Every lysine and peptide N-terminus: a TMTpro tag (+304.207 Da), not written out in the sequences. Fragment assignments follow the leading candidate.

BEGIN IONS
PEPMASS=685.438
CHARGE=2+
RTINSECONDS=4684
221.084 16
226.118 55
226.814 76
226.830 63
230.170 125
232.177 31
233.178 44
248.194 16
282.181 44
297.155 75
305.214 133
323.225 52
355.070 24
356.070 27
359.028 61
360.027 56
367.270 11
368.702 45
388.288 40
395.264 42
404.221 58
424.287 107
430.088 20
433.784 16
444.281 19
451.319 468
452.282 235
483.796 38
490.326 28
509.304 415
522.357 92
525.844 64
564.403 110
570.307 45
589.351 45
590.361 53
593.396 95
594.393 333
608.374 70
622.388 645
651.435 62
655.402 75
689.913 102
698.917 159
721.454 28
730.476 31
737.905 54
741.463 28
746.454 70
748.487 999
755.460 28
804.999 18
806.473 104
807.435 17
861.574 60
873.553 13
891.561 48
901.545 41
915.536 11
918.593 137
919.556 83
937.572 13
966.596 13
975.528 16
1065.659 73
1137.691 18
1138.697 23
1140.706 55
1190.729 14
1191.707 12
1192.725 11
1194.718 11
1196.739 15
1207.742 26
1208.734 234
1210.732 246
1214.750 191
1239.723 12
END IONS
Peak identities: 451.319 -> y1, 564.403 -> y2, 651.435 -> y3, 748.487 -> y4, 861.574 -> y5, 918.593 -> y6, 452.282 -> b1, 509.304 -> b2, 622.388 -> b3, 806.473 -> b5, 919.556 -> b6, 730.476 -> y4-18, 901.545 -> b6-18, 424.287 -> a1, 594.393 -> a3, 891.561 -> a6, 305.214 -> tag ion
Peptide: FGLPSIK
How sure: very strong
Molecular formula: C53[13C]14H110N10[15N]4O15
Cleavages seen: 6 of 6
Observed mass: 1368.861 Da
Residues the ladder does not order: none

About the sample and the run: The material is from Bdellovibrio bacteriovorus HD100. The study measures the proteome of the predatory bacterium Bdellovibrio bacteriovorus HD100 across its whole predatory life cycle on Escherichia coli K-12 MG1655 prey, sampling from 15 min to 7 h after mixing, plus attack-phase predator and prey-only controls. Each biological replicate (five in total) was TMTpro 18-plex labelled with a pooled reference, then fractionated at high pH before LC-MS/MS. Proteins were subjected to digestion with trypsin. The instrument was Orbitrap Fusion Lumos.